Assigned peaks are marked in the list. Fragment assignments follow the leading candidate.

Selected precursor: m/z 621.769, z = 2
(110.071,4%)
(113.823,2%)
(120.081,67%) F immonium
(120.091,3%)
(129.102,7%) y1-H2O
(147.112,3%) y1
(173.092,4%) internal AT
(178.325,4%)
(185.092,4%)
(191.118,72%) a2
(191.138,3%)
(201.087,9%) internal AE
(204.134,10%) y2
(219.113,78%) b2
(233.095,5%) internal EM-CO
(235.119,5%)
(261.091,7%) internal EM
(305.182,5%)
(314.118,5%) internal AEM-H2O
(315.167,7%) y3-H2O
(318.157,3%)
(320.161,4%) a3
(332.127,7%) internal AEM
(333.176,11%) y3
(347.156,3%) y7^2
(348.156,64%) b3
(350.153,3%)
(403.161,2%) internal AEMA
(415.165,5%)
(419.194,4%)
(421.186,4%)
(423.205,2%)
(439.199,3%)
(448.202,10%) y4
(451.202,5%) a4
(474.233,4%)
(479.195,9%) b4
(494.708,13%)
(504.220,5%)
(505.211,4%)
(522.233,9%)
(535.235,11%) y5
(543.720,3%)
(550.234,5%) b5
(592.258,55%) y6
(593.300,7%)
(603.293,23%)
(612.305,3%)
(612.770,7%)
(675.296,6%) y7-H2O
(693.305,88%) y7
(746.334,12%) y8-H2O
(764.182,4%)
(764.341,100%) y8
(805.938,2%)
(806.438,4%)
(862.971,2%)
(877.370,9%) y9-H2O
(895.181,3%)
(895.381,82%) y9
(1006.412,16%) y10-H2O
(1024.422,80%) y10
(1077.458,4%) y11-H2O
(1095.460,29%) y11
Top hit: FAEMATGSDEGK - high
Molecular formula: C51H79N13O21S | Monoisotopic mass: 1241.5234 Da | Explained intensity: 86% | Bonds covered: 11 of 11 | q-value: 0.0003 | Neutral mass: 1241.523 Da | Residues whose order the peaks leave open: none

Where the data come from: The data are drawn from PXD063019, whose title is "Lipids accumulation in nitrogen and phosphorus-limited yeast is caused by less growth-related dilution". Organisms in this study: Yarrowia lipolytica and Rhodotorula toruloides. Recorded for this sample: strain: IFO0880; material: cells; method: label-free data-dependent acquisition, Orbitrap Fusion Lumos. The digestion used trypsin. MS/MS fragmentation: HCD.